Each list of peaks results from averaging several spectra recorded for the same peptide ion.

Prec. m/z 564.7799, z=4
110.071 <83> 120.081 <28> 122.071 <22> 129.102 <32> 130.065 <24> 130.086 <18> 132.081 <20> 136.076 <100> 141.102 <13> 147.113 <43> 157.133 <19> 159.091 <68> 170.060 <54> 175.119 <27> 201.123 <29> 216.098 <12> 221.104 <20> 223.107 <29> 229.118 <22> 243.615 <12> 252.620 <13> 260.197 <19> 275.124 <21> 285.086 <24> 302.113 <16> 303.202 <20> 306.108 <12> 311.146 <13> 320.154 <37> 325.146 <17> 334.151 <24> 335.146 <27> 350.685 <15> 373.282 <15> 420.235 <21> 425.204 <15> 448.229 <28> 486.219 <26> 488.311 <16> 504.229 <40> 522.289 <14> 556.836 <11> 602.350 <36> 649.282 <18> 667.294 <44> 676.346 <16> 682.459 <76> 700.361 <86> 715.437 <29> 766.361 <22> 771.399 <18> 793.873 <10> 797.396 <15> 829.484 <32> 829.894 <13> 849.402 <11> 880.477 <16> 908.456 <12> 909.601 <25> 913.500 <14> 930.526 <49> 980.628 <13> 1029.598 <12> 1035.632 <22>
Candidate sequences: {"WDLAIASHGIHM[Oxidation]HAPEEGLR": 0.90}
Mods: oxidation on M12 | Formula: C99H150N30O29S | Monoisotopic mass: 2255.0906 Da | Share of listed intensity explained: 20% | Backbone bonds with an ion: 6 of 19 | Protein match: Cytochrome c-552 (nrfA, P0ABK9) | Order not shown by the fragments: W1-D2, L3-A6, S7-M12, P15-L19
Assigned peaks: 110.071 -> imm(H), 159.091 -> imm(W), 175.119 -> y1, 302.113 -> b2, 350.685 -> y6 2+, 700.361 -> y6, 771.399 -> y7, 793.873 -> y14 2+, 908.456 -> y8

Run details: Species of origin: Escherichia coli. Fragment ions were generated by HCD.